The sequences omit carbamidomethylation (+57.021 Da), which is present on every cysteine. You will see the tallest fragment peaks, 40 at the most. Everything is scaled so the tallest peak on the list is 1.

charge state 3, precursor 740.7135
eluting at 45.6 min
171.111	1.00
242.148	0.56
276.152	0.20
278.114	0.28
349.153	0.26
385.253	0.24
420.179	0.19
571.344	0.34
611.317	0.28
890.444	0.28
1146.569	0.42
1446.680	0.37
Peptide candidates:
1) AVAAYNALTAQQQTQQEKEK, fairly confident, 90%
Modified residues: none | Formula: C94H154N28O34 | Calculated mass: 2219.1182 Da | Precursor error: +0.2 ppm | Explained intensity: 62% | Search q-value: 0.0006 | Organism: Streptococcus pneumoniae | Stretches of unproven order: A1-V2, A4-Q11, T14-K18, E19-K20
Marked peaks: b2 = 171.111, b3 = 242.148, y2 = 276.152, YN internal = 278.114, y7 = 890.444, y9 = 1146.569

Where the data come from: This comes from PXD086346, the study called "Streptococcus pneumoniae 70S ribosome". The sample under study is from Streptococcus pneumoniae TIGR4. Proteins were proteolysed with trypsin. Instrument = Q Exactive HF.